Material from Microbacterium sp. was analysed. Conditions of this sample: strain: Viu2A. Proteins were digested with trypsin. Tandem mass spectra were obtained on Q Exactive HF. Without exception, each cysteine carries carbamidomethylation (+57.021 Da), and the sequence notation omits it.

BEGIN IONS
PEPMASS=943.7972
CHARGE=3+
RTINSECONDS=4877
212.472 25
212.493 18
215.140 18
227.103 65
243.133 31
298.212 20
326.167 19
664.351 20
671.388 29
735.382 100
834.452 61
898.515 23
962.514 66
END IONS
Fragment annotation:
  664.351 y5
  735.382 y6 +A
  834.452 y7 +V
  962.514 y8 +Q
  298.212 b3 +AII
  671.388 y6-CH4SO
  898.515 y8-CH4SO
  215.140 int. LT
  227.103 int. PE
  243.133 int. IE
Candidates, best first:
- AIIEEYATHPGDTGSPEVQVAM[+15.9949]LTQR (prob. 60%)
Observed mass: 2828.370 Da